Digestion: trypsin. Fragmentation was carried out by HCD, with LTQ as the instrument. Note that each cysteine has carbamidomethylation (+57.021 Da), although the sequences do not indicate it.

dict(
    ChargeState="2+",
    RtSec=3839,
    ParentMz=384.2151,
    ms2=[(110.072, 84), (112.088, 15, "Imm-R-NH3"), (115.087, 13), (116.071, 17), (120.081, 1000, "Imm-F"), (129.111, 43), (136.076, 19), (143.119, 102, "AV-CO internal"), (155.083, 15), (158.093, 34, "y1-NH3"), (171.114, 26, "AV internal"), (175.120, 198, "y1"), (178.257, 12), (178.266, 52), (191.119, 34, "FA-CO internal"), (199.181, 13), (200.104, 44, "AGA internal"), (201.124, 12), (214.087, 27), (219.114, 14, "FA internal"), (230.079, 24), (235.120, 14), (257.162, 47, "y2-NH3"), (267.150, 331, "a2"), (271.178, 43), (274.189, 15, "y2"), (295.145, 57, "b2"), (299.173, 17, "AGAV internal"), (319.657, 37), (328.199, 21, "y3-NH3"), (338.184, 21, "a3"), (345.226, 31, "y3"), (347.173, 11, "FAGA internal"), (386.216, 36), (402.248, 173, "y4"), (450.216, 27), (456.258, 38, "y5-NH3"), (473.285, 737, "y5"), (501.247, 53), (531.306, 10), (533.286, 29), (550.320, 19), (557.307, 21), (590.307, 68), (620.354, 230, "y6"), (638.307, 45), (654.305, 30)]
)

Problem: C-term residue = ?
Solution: R, arginine.

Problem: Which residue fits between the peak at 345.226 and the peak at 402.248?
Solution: The observed gap, 57.022, agrees with the residue mass of glycine (G), 57.021.

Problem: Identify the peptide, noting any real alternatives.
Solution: FFAGAVR
Est. probability: 0.99

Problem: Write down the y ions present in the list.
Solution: y1, y2, y3, y4, y5 and y6.

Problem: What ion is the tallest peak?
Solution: It is Imm-F at m/z 120.081: the immonium ion of phenylalanine.